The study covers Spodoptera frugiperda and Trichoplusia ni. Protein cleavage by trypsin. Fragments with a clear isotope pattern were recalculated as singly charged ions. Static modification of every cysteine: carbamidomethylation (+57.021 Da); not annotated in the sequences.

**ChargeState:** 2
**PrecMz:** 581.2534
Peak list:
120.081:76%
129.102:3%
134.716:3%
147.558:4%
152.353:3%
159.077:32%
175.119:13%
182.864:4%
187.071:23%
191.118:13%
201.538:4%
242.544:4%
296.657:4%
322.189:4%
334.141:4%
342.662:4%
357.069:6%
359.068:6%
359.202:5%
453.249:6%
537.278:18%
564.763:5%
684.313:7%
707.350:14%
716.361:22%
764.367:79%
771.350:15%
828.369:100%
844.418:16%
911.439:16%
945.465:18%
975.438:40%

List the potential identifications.
DAFGSM[Oxidation]QSFR (prob. 99%)

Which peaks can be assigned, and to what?
175.12  y1
322.19  y2
537.28  y4
684.31  y5
342.66  y5²⁺
771.35  y6
828.37  y7
975.44  y8
187.07  b2
334.14  b3
707.35  y6-CH4SO
764.37  y7-CH4SO
911.44  y8-CH4SO
159.08  a2
120.08  imm F